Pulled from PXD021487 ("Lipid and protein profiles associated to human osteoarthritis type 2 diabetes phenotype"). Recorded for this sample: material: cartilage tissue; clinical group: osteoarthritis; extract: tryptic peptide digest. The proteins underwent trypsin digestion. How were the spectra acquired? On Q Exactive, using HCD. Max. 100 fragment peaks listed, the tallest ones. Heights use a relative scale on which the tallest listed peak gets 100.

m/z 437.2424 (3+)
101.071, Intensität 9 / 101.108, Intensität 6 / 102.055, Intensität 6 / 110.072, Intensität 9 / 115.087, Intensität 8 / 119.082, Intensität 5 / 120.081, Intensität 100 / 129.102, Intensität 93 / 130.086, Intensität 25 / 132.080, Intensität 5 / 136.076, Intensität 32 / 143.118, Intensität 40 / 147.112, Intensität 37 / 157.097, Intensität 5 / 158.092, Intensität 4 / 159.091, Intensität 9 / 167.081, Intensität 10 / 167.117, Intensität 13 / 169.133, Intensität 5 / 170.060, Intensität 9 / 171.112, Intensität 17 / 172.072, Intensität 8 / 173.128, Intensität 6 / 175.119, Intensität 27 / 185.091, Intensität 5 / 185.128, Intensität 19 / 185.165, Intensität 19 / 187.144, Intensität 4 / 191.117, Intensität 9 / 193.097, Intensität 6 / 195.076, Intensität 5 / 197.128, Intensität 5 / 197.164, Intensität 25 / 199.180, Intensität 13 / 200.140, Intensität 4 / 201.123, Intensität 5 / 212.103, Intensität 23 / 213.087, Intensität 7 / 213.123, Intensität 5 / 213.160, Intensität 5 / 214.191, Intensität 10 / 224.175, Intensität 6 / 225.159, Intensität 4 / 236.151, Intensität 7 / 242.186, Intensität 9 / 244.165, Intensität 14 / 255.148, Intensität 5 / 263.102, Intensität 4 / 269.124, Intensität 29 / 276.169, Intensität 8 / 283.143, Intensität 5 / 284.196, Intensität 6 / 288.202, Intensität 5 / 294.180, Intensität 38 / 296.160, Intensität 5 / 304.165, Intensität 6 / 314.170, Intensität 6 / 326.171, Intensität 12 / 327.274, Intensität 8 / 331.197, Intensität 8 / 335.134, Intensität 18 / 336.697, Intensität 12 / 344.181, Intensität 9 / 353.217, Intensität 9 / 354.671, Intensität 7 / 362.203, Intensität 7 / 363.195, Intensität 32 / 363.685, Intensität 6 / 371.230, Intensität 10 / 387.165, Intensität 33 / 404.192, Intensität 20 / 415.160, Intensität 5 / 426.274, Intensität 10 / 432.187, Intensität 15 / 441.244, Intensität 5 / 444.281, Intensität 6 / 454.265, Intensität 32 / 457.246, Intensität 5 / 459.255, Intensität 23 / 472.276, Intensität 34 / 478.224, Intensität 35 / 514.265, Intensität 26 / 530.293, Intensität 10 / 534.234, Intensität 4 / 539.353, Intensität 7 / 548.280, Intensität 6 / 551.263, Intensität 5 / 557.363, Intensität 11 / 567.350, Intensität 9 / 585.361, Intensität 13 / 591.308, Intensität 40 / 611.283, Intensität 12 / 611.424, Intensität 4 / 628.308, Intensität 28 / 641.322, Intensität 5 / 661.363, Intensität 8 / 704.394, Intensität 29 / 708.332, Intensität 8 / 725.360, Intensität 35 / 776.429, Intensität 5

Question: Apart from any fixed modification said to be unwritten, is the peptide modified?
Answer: No.

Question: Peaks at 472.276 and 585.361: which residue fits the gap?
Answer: The gap equals 113.085 and corresponds to leucine or isoleucine (L/I), which has a residue mass of 113.084.

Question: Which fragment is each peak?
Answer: 147.112 [y1 +K], 294.180 [y2 +F], 457.246 [y3 +Y], 514.265 [y4 +G], 628.308 [y5 +N], 725.360 [y6 +P], 591.308 [y10++], 242.186 [b2 +KI], 371.230 [b3 +E], 472.276 [b4 +T], 585.361 [b5 +I], 129.102 [y1-H2O], 130.086 [y1-NH3], 276.169 [y2-H2O], 611.283 [y5-NH3], 708.332 [y6-NH3], 354.671 [y6-NH3++], 224.175 [b2-H2O], 225.159 [b2-NH3], 353.217 [b3-H2O], 454.265 [b4-H2O], 567.350 [b5-H2O], 101.108 [a1], 214.191 [a2], 444.281 [a4], 557.363 [a5], 269.124 [int. PNG], 326.171 [int. IET-H2O], 335.134 [int. NGY], 344.181 [int. IET], 432.187 [int. PNGY], 102.055 [Imm-E], 120.081 [Imm-F], 136.076 [Imm-Y]

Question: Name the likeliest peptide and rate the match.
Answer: KIETIPNGYFK
Conf.: firm
Competing matches: none